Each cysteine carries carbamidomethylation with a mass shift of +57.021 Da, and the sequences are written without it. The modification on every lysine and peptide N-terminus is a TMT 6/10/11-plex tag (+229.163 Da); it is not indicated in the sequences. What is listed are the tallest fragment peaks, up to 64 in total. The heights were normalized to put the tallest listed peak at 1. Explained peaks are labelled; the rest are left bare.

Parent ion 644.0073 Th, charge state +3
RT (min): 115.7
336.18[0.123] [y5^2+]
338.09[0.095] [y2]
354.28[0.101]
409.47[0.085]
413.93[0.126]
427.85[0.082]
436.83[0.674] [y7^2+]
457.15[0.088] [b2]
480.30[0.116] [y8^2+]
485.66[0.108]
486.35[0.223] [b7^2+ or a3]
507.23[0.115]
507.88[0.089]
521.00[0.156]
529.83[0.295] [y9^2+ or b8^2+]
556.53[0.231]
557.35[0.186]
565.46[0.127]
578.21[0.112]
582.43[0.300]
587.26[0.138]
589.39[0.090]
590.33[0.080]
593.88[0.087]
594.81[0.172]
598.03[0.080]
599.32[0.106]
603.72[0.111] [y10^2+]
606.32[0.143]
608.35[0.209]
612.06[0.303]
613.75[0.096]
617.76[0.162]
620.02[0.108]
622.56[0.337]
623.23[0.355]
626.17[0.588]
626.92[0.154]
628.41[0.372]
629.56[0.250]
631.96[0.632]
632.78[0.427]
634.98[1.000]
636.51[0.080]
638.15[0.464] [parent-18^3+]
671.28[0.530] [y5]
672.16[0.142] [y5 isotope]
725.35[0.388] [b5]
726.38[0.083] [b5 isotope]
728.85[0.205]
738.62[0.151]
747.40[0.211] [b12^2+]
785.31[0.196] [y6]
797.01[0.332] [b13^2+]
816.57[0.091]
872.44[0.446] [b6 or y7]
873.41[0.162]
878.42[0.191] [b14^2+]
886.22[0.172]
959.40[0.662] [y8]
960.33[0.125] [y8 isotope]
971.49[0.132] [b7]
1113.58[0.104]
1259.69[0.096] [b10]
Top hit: INGPNFVSSNPHVYR
Conf.: confident, 99%
Molecular formula: C84[13C]4H133N24[15N]O24; Mass error: -3.1 ppm; Intensity explained: 40%; Cleavages seen: 9 of 14; Taxon: Rattus norvegicus; Order not fixed by the main ion series: I1-N2, G3-N5, F6-V7, P11-H12

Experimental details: Sample species: Rattus norvegicus. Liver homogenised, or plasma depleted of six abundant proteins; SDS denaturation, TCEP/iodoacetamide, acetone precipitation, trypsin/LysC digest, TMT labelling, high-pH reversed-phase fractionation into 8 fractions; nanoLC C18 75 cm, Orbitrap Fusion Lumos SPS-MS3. Proteolysis: trypsin. Instrument: Orbitrap Fusion Lumos (fragmentation by CID). Fragment masses are of low resolution, good to about 0.5 m/z.